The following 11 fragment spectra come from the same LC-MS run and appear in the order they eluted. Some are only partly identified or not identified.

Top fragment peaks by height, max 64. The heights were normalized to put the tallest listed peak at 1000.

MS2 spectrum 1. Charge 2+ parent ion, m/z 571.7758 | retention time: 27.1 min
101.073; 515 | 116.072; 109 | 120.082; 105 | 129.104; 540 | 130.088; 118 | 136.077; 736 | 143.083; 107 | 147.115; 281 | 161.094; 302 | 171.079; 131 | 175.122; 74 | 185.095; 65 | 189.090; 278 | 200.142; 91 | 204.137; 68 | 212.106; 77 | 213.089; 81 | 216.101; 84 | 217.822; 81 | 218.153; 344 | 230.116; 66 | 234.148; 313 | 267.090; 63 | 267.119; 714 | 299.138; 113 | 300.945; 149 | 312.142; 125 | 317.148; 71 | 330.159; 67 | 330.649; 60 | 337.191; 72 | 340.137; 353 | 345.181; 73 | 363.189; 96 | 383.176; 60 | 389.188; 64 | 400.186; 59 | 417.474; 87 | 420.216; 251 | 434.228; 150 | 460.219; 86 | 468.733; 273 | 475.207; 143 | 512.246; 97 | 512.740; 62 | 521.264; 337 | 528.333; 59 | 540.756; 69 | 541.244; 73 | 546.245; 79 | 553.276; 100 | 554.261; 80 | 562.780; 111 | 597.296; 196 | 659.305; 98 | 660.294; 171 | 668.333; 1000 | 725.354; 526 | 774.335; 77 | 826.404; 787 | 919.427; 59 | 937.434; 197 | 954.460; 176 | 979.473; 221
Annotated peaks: {"101.073": "Imm-Q", "120.082": "Imm-F", "129.104": "y_1-H2O", "130.088": "y_1-NH3", "147.115": "y_1", "161.094": "a_2", "171.079": "b_2-H2O", "189.090": "b_2", "200.142": "y_2-H2O", "212.106": "int(QT-H2O)", "216.101": "int(SQ)", "218.153": "y_2", "230.116": "int(QT)", "299.138": "b_3-H2O", "317.148": "b_3", "400.186": "b_4-H2O", "420.216": "y_4", "468.733": "y_9-H2O^2", "512.246": "y_10-H2O^2", "512.740": "y_10-NH3^2", "521.264": "y_5", "562.780": "precursor-H2O^2", "668.333": "y_6", "725.354": "y_7", "826.404": "y_8", "937.434": "y_9-NH3", "954.460": "y_9"}
Likeliest peptide: TSQTGFTSDAK (prob. 99%)
PTMs: none | Molecular formula: C47H75N13O20 | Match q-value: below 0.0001 | Order not fixed by the main ion series: T1-S2, S8-D9

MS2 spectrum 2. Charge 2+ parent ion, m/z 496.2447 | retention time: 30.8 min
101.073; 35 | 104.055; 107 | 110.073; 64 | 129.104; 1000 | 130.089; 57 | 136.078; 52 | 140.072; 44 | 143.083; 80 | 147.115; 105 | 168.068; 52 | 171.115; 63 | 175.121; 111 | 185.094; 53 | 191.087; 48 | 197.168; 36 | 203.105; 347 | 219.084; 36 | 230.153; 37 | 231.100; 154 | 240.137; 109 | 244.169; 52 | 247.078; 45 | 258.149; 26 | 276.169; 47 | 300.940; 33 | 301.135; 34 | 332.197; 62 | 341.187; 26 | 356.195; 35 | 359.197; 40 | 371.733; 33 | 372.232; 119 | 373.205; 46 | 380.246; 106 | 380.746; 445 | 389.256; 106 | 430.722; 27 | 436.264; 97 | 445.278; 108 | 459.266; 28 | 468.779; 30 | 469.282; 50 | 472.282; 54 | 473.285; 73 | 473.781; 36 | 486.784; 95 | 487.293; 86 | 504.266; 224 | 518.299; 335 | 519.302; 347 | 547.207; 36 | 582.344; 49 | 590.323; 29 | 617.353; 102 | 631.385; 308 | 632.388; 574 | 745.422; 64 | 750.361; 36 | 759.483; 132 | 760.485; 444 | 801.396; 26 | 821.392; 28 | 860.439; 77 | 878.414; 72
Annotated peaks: {"101.073": "Imm-Q", "104.055": "Imm-M", "110.073": "Imm-H", "129.104": "y_1-H2O", "130.089": "y_1-NH3", "136.078": "Imm-Y", "147.115": "y_1", "219.084": "a_2", "247.078": "b_2", "258.149": "y_2-NH3", "332.197": "y_3", "373.205": "y_6^2", "430.722": "y_7^2", "445.278": "y_4", "547.207": "b_4", "582.344": "y_5", "860.439": "y_7"}
Likeliest peptide: MDYHIGQK (prob. 90%)
PTMs: none | Molecular formula: C43H66N12O13S | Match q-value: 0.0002 | Order not fixed by the main ion series: G6-Q7
Likely co-fragmented peptide: TEKIELTR, charge 2, m/z 495.29; its peaks: y_1 175.121, b_2 231.100, y_2 276.169, b_3 359.197, y_3 389.256, b_4 472.282, y_4 518.299, y_5 631.385, y_6 759.483

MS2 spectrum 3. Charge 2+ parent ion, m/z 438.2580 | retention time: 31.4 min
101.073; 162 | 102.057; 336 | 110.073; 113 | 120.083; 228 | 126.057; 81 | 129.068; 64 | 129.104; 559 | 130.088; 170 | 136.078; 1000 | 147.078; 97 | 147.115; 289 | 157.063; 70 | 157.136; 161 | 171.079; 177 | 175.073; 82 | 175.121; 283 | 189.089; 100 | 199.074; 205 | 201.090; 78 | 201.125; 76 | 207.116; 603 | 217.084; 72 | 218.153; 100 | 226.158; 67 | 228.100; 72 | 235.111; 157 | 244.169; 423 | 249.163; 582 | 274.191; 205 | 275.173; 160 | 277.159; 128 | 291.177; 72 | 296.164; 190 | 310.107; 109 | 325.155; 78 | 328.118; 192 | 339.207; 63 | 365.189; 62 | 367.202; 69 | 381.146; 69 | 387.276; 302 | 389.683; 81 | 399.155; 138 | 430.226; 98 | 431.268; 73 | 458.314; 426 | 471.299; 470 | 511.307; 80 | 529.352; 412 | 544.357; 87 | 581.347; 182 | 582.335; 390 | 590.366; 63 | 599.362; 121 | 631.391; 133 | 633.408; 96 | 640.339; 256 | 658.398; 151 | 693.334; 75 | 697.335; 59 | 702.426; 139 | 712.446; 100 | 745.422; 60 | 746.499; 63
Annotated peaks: {"101.073": "Imm-Q", "129.104": "y_1-H2O", "130.088": "y_1-NH3", "136.078": "Imm-Y", "147.115": "y_1", "201.125": "y_2-NH3", "218.153": "y_2", "249.163": "a_2", "275.173": "y_3", "277.159": "b_2", "339.207": "int(LQP)", "471.299": "y_5", "582.335": "y_6-NH3", "599.362": "y_6", "712.446": "y_7"}
Likeliest peptide: YLQPVGAK (prob. 99%)
PTMs: none | Molecular formula: C41H66N10O11 | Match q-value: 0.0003 | Order not fixed by the main ion series: P4-V5
Likely co-fragmented peptide: ESEAALVR, charge 2, m/z 437.74; its peaks: y_1 175.121, b_2 217.084, y_2 274.191, y_3 387.276, y_4 458.314, y_5 529.352, y_6 658.398

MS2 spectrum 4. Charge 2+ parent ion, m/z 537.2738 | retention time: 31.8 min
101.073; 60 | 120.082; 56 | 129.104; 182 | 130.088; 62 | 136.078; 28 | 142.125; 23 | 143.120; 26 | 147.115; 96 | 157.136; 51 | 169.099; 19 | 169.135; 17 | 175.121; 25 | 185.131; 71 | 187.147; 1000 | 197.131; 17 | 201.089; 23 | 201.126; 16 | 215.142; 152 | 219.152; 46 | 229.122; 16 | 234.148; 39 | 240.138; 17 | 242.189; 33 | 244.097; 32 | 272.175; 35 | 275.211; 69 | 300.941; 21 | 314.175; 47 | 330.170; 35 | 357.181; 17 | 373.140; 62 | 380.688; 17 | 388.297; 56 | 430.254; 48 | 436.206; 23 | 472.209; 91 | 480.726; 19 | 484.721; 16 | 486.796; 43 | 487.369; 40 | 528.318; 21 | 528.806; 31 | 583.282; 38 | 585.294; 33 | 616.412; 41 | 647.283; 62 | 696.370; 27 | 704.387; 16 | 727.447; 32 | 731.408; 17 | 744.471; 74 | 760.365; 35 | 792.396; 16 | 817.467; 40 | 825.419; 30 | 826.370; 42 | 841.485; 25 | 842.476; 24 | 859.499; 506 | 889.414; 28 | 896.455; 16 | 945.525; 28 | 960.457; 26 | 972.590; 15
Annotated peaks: {"157.136": "a_2", "175.121": "y_1", "185.131": "b_2", "314.175": "b_3", "380.688": "y_6^2", "436.206": "y_7-H2O^2", "480.726": "y_8^2", "583.282": "y_5-CH4SO", "647.283": "y_5", "696.370": "y_6-CH4SO", "760.365": "y_6", "825.419": "y_7-CH4SO", "889.414": "y_7", "896.455": "y_8-CH4SO", "960.457": "y_8"}
Likeliest peptide: IAELGMM[+15.9949]HR (prob. 45%); else IAELGM[+15.9949]MHR (prob. 40%)
The fragments leave the site open.

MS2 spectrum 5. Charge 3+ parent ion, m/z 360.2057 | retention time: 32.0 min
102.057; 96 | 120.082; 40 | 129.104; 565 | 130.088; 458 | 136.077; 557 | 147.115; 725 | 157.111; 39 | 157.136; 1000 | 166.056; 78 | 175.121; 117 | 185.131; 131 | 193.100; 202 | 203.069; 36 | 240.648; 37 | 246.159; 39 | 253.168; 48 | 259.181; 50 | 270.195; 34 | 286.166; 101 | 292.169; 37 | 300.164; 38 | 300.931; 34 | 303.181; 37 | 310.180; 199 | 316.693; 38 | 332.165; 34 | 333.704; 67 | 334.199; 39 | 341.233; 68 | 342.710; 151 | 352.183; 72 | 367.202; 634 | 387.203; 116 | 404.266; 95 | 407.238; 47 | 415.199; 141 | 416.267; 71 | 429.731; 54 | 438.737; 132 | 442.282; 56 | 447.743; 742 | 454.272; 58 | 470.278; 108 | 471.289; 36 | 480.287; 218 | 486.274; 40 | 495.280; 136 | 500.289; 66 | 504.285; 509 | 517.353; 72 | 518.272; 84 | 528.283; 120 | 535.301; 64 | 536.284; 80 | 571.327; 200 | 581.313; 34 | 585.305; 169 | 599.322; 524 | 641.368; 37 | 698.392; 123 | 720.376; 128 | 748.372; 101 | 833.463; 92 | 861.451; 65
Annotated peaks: {"102.057": "Imm-E", "129.104": "y_1-H2O", "130.088": "y_1-NH3", "136.077": "Imm-Y", "147.115": "y_1", "157.136": "a_2", "185.131": "b_2", "240.648": "y_4^2", "270.195": "int(IR)", "292.169": "y_2-H2O", "300.164": "b_5^2", "310.180": "y_2", "341.233": "b_3", "367.202": "y_3", "415.199": "int(REE)", "438.737": "y_7-H2O^2", "442.282": "a_4", "447.743": "y_7^2", "470.278": "b_4", "480.287": "y_4", "495.280": "y_8-H2O^2", "504.285": "y_8^2", "528.283": "int(IREE)", "571.327": "a_5", "581.313": "b_5-H2O", "599.322": "b_5"}
Likeliest peptide: AIREELGYK (prob. 99%)
PTMs: none | Molecular formula: C48H79N13O15 | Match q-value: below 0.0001 | Order not fixed by the main ion series: none

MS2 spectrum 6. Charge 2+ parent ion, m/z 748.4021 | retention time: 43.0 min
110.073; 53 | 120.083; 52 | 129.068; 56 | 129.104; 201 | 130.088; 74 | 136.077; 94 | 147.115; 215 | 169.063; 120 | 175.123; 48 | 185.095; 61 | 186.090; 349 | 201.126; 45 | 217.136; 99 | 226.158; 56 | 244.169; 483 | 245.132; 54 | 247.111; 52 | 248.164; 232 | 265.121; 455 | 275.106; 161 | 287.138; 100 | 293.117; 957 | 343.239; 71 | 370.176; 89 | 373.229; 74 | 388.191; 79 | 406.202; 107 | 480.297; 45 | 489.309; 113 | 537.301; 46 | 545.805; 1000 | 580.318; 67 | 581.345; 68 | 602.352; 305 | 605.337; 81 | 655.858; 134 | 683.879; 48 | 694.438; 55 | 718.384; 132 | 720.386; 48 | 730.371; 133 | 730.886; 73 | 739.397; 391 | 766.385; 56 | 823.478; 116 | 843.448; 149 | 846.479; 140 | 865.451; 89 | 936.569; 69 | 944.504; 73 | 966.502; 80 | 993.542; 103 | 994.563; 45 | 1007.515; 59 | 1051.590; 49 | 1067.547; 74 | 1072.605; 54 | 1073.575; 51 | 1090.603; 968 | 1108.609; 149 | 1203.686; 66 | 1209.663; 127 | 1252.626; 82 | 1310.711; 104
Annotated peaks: {"120.083": "Imm-F", "129.104": "y_1-H2O", "130.088": "y_1-NH3", "136.077": "Imm-Y", "147.115": "y_1", "217.136": "int(PF-CO)", "245.132": "int(PF)", "248.164": "y_2", "265.121": "a_2", "275.106": "b_2-H2O", "293.117": "b_2", "343.239": "y_3-H2O", "373.229": "int(PFK)", "388.191": "b_3-H2O", "406.202": "b_3", "489.309": "y_4", "545.805": "y_9^2", "602.352": "y_10^2", "683.879": "y_11^2", "718.384": "y_6", "739.397": "precursor-H2O^2", "846.479": "y_7", "993.542": "y_8", "1073.575": "y_9-NH3", "1090.603": "y_9", "1203.686": "y_10"}
Likeliest peptide: EYLPFKNDQLTK (prob. 99%)
PTMs: none | Molecular formula: C69H106N16O21 | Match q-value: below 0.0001 | Order not fixed by the main ion series: N7-D8, Q9-L10

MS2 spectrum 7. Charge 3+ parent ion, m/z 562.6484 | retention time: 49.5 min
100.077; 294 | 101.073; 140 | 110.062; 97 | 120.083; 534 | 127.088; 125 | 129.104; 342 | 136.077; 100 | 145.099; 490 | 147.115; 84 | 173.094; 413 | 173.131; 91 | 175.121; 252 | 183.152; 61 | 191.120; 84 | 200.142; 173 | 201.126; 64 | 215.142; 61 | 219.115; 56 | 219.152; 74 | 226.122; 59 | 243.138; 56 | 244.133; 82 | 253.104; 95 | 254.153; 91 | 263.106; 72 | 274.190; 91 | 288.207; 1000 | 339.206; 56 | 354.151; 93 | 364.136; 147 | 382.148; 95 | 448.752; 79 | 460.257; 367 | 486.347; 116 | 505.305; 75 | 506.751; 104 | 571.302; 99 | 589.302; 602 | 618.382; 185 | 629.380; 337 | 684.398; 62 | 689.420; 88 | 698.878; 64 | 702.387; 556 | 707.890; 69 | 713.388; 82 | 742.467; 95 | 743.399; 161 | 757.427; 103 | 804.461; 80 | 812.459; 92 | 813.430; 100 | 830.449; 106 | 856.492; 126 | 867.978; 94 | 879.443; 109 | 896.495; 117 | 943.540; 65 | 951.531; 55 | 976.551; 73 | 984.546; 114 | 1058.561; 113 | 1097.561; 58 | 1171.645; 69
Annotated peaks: {"101.073": "Imm-Q", "145.099": "a_2", "173.094": "b_2", "173.131": "int(TV-CO)", "175.121": "y_1", "201.126": "int(TV)", "215.142": "int(LE-CO)", "243.138": "int(LE)", "244.133": "int(DK)", "254.153": "b_3-H2O", "288.207": "y_2", "460.257": "y_4", "589.302": "y_5", "698.878": "y_12-H2O^2", "702.387": "y_6", "707.890": "y_12^2", "743.399": "b_7", "757.427": "y_13^2", "830.449": "y_7", "856.492": "b_8", "943.540": "y_8", "984.546": "b_9", "1058.561": "y_9", "1171.645": "y_10"}
Likeliest peptide: ATVDKLDLQLEGDLR (prob. 99%)
PTMs: none | Molecular formula: C72H124N20O26 | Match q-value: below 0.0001 | Order not fixed by the main ion series: A1-T2, D4-K5, G12-D13

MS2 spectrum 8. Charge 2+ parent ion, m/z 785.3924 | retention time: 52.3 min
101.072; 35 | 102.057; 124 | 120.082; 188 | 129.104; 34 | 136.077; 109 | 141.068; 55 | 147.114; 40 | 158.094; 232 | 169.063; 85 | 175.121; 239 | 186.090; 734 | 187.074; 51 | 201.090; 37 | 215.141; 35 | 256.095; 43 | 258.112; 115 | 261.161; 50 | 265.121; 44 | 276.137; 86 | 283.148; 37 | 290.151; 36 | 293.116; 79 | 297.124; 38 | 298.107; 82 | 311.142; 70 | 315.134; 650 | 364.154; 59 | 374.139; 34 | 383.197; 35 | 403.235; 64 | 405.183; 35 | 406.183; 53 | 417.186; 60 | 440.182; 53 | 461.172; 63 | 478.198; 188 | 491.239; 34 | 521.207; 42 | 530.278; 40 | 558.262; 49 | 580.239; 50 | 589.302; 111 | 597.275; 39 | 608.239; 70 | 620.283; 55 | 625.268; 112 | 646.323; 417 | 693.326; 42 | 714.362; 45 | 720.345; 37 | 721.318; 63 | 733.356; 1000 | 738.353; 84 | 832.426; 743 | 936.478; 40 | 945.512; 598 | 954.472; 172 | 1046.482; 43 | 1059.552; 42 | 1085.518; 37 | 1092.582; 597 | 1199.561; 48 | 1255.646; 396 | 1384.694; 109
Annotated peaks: {"102.057": "Imm-E", "120.082": "Imm-F", "136.077": "Imm-Y", "158.094": "a_2", "169.063": "b_2-NH3", "175.121": "y_1", "186.090": "b_2", "187.074": "int(GE)", "201.090": "int(AE)", "261.161": "int(FL)", "265.121": "int(EY-CO)", "283.148": "int(YF-CO)", "290.151": "y_2", "293.116": "int(EY)", "297.124": "b_3-H2O", "298.107": "b_3-NH3", "311.142": "int(YF)", "315.134": "b_3", "364.154": "int(AEY)", "403.235": "y_3", "461.172": "b_4-NH3", "478.198": "b_4", "589.302": "y_5", "597.275": "a_5", "608.239": "b_5-NH3", "625.268": "b_5", "646.323": "y_6", "720.345": "b_6-H2O", "733.356": "y_7", "738.353": "b_6", "832.426": "y_8", "945.512": "y_9", "1092.582": "y_10", "1255.646": "y_11", "1384.694": "y_12"}
Likeliest peptide: NAEYFLVSGGELDR (prob. 99%)
PTMs: none | Molecular formula: C69H104N18O24 | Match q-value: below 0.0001 | Order not fixed by the main ion series: N1-A2, G10-E11

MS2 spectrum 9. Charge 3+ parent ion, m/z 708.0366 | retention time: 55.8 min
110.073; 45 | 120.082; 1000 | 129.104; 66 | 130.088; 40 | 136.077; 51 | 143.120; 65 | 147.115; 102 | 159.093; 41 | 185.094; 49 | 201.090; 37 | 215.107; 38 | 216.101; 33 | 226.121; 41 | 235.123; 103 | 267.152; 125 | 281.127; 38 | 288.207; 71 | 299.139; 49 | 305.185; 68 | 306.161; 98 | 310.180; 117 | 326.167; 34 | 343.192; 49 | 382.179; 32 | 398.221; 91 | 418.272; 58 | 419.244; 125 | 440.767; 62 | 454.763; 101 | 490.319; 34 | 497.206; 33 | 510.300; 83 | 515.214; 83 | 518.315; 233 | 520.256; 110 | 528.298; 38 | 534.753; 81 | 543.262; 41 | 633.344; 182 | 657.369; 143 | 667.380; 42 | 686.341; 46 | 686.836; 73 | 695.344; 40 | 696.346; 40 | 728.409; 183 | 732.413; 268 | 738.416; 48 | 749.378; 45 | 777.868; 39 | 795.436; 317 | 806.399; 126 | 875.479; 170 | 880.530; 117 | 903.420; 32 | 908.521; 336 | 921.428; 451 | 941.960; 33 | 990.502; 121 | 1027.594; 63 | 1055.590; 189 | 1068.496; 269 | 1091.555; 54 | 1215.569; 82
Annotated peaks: {"120.082": "Imm-F", "129.104": "y_1-H2O", "130.088": "y_1-NH3", "147.115": "y_1", "159.093": "Imm-W", "305.185": "y_3", "326.167": "b_2-NH3", "343.192": "b_2", "398.221": "b_7^2", "418.272": "y_4", "454.763": "b_8^2", "528.298": "b_9^2", "667.380": "b_5", "738.416": "b_6", "749.378": "y_7", "795.436": "b_7", "806.399": "y_8", "880.530": "a_8", "903.420": "y_9-NH3", "908.521": "b_8", "1027.594": "a_9", "1055.590": "b_9"}
Likeliest peptide: WRPQVAGIFFNGDSELSAK (prob. 99%)
PTMs: none | Molecular formula: C97H144N26O28 | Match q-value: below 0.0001 | Order not fixed by the main ion series: W1-R2, P3-V5, F10-N11, D13-E15, S17-A18

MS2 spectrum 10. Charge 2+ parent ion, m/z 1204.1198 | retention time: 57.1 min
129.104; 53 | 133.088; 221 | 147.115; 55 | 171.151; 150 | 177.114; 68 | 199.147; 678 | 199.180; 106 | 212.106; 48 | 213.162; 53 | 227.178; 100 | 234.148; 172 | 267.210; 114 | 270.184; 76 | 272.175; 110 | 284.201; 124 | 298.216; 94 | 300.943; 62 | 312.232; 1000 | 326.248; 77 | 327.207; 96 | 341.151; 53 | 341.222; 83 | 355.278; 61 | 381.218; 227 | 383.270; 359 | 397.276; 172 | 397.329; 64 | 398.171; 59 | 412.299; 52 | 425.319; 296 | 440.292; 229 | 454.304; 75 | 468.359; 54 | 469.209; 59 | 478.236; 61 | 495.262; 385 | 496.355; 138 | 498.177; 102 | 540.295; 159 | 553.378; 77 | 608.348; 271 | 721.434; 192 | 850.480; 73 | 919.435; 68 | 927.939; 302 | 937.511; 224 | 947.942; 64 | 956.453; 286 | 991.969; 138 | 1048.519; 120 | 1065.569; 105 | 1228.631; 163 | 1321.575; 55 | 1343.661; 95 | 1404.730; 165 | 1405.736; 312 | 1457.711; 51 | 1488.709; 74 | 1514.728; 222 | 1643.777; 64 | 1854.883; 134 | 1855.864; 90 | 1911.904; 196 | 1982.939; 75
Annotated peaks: {"129.104": "y_1-H2O", "147.115": "y_1", "171.151": "a_2", "199.147": "b_2", "212.106": "int(PN)", "213.162": "int(VI)", "227.178": "int(II)", "234.148": "y_2", "298.216": "int(IIA)", "312.232": "b_3", "326.248": "int(VII)", "341.151": "int(PNE)", "341.222": "int(LLN)", "381.218": "y_3", "398.171": "int(GPNE)", "425.319": "b_4", "468.359": "a_5", "478.236": "y_4-NH3", "495.262": "y_4", "496.355": "b_5", "553.378": "b_6", "608.348": "y_5", "721.434": "y_6", "850.480": "y_7", "919.435": "y_16-NH3^2", "927.939": "y_16^2", "937.511": "y_8", "947.942": "y_17-NH3^2", "956.453": "y_17^2", "991.969": "y_18^2", "1048.519": "y_19^2", "1065.569": "y_9", "1228.631": "y_10", "1343.661": "y_11", "1457.711": "y_12", "1514.728": "y_13", "1643.777": "y_14", "1854.883": "y_16", "1911.904": "y_17", "1982.939": "y_18"}
Likeliest peptide: VVIIAGPNEGNDYQSELLNFSK (prob. 90%)
PTMs: none | Molecular formula: C107H167N27O36 | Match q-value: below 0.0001 | Order not fixed by the main ion series: P7-N8

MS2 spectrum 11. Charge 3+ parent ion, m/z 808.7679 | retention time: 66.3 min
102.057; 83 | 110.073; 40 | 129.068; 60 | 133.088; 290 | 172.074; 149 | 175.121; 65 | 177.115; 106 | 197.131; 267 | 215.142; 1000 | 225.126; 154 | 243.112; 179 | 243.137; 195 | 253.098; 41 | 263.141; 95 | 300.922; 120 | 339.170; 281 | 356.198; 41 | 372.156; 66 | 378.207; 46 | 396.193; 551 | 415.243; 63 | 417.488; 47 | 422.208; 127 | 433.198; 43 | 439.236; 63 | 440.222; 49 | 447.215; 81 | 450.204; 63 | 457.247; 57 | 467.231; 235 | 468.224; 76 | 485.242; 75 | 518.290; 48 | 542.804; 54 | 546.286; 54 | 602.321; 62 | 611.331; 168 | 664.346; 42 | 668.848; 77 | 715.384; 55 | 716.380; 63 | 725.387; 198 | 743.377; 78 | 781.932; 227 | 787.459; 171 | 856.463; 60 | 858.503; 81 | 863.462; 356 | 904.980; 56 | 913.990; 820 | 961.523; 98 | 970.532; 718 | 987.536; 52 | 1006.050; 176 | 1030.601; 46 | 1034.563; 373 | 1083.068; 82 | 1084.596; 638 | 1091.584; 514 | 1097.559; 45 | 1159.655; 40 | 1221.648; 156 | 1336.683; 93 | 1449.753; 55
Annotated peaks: {"102.057": "a_1", "110.073": "Imm-H", "129.068": "int(GA)", "172.074": "int(NG)", "175.121": "y_1", "215.142": "a_2", "225.126": "b_2-H2O", "243.112": "int(NGA)", "243.137": "b_2", "253.098": "int(DH)", "339.170": "b_3-H2O", "356.198": "int(INGA)", "378.207": "int(LTY)", "396.193": "b_4-H2O", "457.247": "a_5", "467.231": "b_5-H2O", "485.242": "b_5", "542.804": "y_10^2", "602.321": "y_11-H2O^2", "611.331": "y_11^2", "668.848": "y_12^2", "716.380": "y_13-H2O^2", "725.387": "y_13^2", "781.932": "y_14^2", "787.459": "y_7", "858.503": "y_8", "863.462": "y_15^2", "904.980": "y_16-H2O^2", "913.990": "y_16^2", "961.523": "y_17-H2O^2", "970.532": "y_17^2", "987.536": "y_9", "1006.050": "y_18^2", "1034.563": "y_19^2", "1083.068": "y_20-NH3^2", "1084.596": "y_10", "1091.584": "y_20^2", "1221.648": "y_11", "1336.683": "y_12"}
Likeliest peptide: EINGALTYLLDHPEAPLSALMR (prob. 99%)
PTMs: none | Molecular formula: C108H174N28O33S | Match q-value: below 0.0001 | Order not fixed by the main ion series: E1-I2, P16-M21

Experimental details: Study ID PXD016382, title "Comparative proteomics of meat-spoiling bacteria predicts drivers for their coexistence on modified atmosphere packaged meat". Conditions of this sample: material: bacterial cells; medium: meat simulation medium; time: exponential growth phase. Protein digestion was performed with trypsin. The measurements used Q Exactive HF-X as the mass spectrometer and HCD for fragmentation.